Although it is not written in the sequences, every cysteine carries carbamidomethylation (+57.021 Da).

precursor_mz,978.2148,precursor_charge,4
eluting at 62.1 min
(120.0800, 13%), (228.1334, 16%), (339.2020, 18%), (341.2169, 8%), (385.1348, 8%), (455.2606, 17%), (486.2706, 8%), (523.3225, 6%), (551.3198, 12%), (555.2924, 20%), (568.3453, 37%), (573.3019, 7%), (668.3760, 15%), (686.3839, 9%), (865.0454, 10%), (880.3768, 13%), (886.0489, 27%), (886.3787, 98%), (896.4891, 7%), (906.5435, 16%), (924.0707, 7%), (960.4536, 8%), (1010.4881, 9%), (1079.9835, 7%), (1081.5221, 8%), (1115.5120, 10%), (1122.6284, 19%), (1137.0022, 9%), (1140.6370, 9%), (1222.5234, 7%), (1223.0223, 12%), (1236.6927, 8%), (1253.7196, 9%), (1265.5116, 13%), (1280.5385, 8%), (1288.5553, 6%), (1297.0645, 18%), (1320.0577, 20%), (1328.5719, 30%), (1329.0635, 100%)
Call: LNLNLPLQFSLPN[Deamidated]GDNSTTTNTDQNN[Deamidated]ATM[Oxidation]GEETAKK [30%]; LNLNLPLQFSLPN[Deamidated]GDNSTTTN[Deamidated]TDQNNATM[Oxidation]GEETAKK [20%]; LNLNLPLQFSLPN[Deamidated]GDNSTTTNTDQN[Deamidated]NATM[Oxidation]GEETAKK [20%]; LNLNLPLQFSLPN[Deamidated]GDN[Deamidated]STTTNTDQNNATM[Oxidation]GEETAKK [10%]
Precursor neutral mass: 3908.830 Da
Ion assignments (best match):
(120.0800, 13%) "imm(F)", (228.1334, 16%) "b2", (339.2020, 18%) "internal-PLQ", (341.2169, 8%) "b3", (385.1348, 8%) "internal-PN[Deamidated]GD", (455.2606, 17%) "b4", (486.2706, 8%) "internal-PLQF", (523.3225, 6%) "none", (551.3198, 12%) "b5-NH3", (555.2924, 20%) "none", (568.3453, 37%) "b5", (573.3019, 7%) "internal-PLQFS", (668.3760, 15%) "none", (686.3839, 9%) "internal-PLQFSL", (865.0454, 10%) "none", (880.3768, 13%) "none", (886.0489, 27%) "none", (886.3787, 98%) "y25+++", (896.4891, 7%) "none", (906.5435, 16%) "b8", (924.0707, 7%) "y26+++", (960.4536, 8%) "none", (1010.4881, 9%) "y9", (1079.9835, 7%) "y20++", (1081.5221, 8%) "y10", (1115.5120, 10%) "none", (1122.6284, 19%) "b10-H2O", (1137.0022, 9%) "y21++", (1140.6370, 9%) "b10", (1222.5234, 7%) "none", (1223.0223, 12%) "y23++", (1236.6927, 8%) "b11-NH3", (1253.7196, 9%) "b11", (1265.5116, 13%) "none", (1280.5385, 8%) "y24++", (1288.5553, 6%) "none", (1297.0645, 18%) "y25-CH4SO++", (1320.0577, 20%) "y25-H2O++", (1328.5719, 30%) "none", (1329.0635, 100%) "y25++"

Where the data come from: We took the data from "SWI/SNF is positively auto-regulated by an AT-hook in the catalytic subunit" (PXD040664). The biological source of the sample is Saccharomyces cerevisiae. Proteins were cut into peptides with trypsin. Recorded with HCD fragmentation (instrument: LTQ Orbitrap Elite).